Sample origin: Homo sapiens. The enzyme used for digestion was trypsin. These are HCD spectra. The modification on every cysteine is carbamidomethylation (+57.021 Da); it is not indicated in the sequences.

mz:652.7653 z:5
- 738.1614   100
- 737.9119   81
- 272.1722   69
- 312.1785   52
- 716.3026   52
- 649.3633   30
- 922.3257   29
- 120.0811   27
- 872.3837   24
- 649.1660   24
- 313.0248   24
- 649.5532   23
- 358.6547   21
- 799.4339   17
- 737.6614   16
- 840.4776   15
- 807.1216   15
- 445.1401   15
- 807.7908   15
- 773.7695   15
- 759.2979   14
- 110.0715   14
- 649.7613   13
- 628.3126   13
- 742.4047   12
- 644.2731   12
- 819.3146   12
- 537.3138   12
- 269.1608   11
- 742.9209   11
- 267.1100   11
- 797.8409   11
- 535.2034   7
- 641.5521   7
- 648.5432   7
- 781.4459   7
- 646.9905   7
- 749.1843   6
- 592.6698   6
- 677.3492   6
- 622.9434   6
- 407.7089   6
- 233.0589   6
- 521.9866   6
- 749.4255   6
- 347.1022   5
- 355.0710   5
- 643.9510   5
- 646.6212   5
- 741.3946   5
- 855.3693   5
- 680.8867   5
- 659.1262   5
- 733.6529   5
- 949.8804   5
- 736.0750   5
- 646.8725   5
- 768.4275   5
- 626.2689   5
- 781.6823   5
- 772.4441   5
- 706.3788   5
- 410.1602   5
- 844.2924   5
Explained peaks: y2 at 312.18, prec-NH3^5 isotope at 649.36, imm F at 120.08, prec-NH3^5 at 649.17, y14++ at 799.43, b7 at 840.48, y21+++ at 807.12, imm H at 110.07, b5 at 628.31, y13++ at 742.40, b2 at 267.11, b15+++ at 592.67, y5 at 677.35, y6++ at 407.71, b6 at 741.39, b11-H2O++ at 646.87
Proposed sequence: HEFTILVTLKQTHLNSGVILSIHHLDHR via the M+1 peak
Reliability: probable
Other candidates: none close
PTMs: none
Share of listed intensity explained: 26%
Species: Homo sapiens
Order taken from the database: H1-E2, F3-I5, T8-L14, S16-I22, H24-D26, H27-R28